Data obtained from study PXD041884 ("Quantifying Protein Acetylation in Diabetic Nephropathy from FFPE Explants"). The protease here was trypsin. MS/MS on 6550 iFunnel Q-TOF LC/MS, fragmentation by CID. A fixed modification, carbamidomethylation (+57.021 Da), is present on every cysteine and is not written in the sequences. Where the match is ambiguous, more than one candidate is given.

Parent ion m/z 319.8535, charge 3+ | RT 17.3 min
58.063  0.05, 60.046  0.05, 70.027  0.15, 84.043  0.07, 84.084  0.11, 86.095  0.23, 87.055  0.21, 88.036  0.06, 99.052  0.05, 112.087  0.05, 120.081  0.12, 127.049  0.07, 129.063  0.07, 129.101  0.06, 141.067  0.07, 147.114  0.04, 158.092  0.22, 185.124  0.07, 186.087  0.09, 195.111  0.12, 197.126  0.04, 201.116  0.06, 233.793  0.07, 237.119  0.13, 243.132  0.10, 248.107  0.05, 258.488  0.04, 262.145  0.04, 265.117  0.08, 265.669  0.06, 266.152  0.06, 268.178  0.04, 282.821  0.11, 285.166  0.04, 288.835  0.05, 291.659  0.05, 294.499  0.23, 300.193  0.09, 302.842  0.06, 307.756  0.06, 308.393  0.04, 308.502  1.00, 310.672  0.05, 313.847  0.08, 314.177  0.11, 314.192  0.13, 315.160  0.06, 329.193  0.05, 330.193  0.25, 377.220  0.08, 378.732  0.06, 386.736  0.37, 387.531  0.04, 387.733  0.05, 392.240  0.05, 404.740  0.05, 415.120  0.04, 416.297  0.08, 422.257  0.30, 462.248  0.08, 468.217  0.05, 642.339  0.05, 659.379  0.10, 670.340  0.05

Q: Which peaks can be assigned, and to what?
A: 84.043 = Imm-E-H2O | 86.095 = Imm-L/I | 87.055 = a1 | 112.087 = Imm-R-NH3 | 129.101 = y1-H2O | 147.114 = y1 | 158.092 = a2 | 186.087 = b2 | 265.669 = y4++ | 313.847 = precursor-H2O+++ | 314.177 = precursor-NH3+++ | 330.193 = y5++ | 386.736 = y6++ | 416.297 = y3 | 422.257 = y7++ | 659.379 = y5

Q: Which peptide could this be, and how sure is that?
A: NALENIRK
Posterior probability: 0.99

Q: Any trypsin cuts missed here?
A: 1 altogether: after R7.

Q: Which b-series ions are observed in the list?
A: b2.

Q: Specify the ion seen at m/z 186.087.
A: m/z 186.087 is assigned as b2, that is, the first 2 residues (NA), charge 1+.

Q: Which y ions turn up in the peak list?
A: y1, y3, y4, y5, y6 and y7.